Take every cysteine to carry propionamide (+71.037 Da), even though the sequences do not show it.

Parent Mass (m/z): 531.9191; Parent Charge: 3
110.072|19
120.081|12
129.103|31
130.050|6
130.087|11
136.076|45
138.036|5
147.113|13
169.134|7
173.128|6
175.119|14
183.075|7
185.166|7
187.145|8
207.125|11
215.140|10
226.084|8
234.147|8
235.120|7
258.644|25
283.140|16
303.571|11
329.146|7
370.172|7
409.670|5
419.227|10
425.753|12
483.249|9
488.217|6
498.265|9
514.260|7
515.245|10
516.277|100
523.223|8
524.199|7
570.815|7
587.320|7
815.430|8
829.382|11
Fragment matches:
147.113  y(1)
234.147  y(2)
419.227  y(4)
516.277  y(5)
258.644  y(5)++
329.146  b(3)
129.103  y(1)-H2O
130.087  y(1)-NH3
498.265  y(5)-H2O
183.075  b(2)-NH3
283.140  internal PGQ
370.172  internal PGQS
136.076  imm. Y
Proposed sequence: QAEETYENIPGQSK
Est. probability: 0.90
Bonds covered: 5 of 13 | Protein: Importin 5 (IPO5, A0ABI0P597) | Residues whose order the peaks leave open: Q1-E3, E4-I9, G11-Q12

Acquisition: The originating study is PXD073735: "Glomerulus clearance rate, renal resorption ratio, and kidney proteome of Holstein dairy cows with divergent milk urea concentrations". The sample was prepared from Bos taurus. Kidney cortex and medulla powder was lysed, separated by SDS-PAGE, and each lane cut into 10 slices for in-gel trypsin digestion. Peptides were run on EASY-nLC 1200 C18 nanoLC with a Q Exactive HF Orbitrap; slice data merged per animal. Recorded for this sample: strain: German Holstein; material: kidney cortex and medulla; medium: total mixed ration, 15% crude protein. Proteolytic enzyme: trypsin. The mass spectrometer used for acquisition was Q Exactive HF.